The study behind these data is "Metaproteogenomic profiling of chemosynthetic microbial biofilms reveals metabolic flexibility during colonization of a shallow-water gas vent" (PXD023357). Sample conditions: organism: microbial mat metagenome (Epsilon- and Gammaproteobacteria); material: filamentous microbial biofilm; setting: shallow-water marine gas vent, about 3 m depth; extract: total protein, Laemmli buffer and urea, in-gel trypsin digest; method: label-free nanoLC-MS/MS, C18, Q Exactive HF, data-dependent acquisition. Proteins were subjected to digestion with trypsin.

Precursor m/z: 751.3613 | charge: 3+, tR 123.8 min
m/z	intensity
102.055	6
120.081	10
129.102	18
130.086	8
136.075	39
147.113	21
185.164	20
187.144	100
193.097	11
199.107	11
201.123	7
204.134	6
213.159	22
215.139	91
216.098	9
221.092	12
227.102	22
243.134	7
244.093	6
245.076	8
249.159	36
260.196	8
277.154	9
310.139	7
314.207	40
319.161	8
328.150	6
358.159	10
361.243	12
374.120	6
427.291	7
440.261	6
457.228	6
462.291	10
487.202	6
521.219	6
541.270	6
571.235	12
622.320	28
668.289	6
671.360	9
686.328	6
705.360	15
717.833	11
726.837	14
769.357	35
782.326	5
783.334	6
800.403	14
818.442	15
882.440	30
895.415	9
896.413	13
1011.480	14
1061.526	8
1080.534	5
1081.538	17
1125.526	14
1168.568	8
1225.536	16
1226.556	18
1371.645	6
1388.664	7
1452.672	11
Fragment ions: y1 +K (147.113), y2 +L (260.196), y3 +T (361.243), y4 +T (462.291), y5 +C[Carbamidomethyl] (622.320), y6 +M[Oxidation] (769.357), y7 +L (882.440), y8 +E (1011.480), y9 +N (1125.526), y12 +PET (1452.672), y12²⁺ (726.837), b2 +TL (215.139), b3 +V (314.207), b4 +L (427.291), b6 +ED (671.360), b7 +E (800.403), y1-H2O (129.102), y1-NH3 (130.086), y6-CH4SO (705.360), y7-CH4SO (818.442), y9-CH4SO (1061.526), y12-CH4SO (1388.664), y12-H2O²⁺ (717.833), a2 (187.144), int LV-CO (185.164), int EP-CO (199.107), int LV (213.159), int TN (216.098), int EP (227.102), int LE (243.134), int NE (244.093), int ED (245.076), int PET-H2O (310.139), int PET (328.150), int LED (358.159), int EDE (374.120), int VLED (457.228), int LEDE (487.202), int PETNE (571.235), imm(E) (102.055)
Proposed peptide: TLVLEDEPETNELM[Oxidation]C[Carbamidomethyl]TTLK
Confidence: 0.99
Modifications: oxidation on M14 and carbamidomethylation on C15 | Elemental formula: C94H158N22O37S2 | Monoisotopic mass: 2251.0600 Da | Backbone bonds with an ion: 14 of 18 | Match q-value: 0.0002 | Measured neutral mass: 2251.062 Da | Residues the ladder does not order: T1-L2, E5-D6, P8-T10